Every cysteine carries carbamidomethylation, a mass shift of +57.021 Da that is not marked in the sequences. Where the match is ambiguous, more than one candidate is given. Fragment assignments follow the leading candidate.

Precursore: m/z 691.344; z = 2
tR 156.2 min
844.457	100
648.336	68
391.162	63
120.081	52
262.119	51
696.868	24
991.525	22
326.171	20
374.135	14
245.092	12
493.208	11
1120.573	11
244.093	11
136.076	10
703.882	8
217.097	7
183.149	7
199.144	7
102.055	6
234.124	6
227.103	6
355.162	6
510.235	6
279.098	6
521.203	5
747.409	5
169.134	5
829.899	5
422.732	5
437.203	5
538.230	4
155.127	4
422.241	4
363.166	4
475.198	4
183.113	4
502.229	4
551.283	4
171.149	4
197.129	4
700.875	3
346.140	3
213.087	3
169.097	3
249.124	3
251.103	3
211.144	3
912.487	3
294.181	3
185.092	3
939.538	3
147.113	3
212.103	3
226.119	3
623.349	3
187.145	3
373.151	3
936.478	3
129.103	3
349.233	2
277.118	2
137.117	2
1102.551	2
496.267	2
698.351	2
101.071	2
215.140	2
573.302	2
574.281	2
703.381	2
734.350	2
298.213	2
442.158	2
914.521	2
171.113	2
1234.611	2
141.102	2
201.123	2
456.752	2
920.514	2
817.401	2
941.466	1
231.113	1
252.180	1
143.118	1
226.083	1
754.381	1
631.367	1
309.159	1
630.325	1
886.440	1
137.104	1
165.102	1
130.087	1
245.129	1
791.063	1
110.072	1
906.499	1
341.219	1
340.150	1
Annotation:
imm Q: 101.071
imm E: 102.055
imm F: 120.081
y(1)-H2O: 129.103
y(1)-NH3: 130.087
y(1): 147.113
internal PV-CO: 169.134
internal PV: 197.129
internal NE-H2O: 226.083
internal PE: 227.103
a(2): 234.124
internal NE: 244.093
b(2)-NH3: 245.092
internal FP: 245.129
internal EF-CO: 249.124
b(2): 262.119
internal EF: 277.118
y(2): 294.181
internal VPE: 326.171
internal PEQ: 355.162
a(3): 363.166
b(3)-H2O: 373.151
b(3)-NH3: 374.135
b(3): 391.162
y(3): 422.241
y(7)++: 422.732
y(8)++: 496.267
internal PEQF: 502.229
a(4): 510.235
b(4)-NH3: 521.203
b(4): 538.230
y(4): 551.283
y(5)-H2O: 630.325
y(5): 648.336
internal PVPEQF: 698.351
b(6): 734.350
y(6): 747.409
y(7): 844.457
y(8): 991.525
y(9)-H2O: 1102.551
y(9): 1120.573
y(10): 1234.611
Suggested sequence: FNEFPVPEQFK
Assignment confidence: very strong
Monoisotopic mass: 1380.6714 Da
Share of listed intensity explained: 73%
Bonds covered: 10 of 10
From protein: Adenylyl cyclase-associated protein 1 (CAP1, Q01518)

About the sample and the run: The origin of the sample is Homo sapiens. Recorded for this sample: material: cells; strain: 143B.TK- and its rho0 derivative (mixed); method: SILAC labelling, Q Exactive; silac mix: rho0 cells versus parental 143B.TK- cells. Method used for fragmentation: HCD.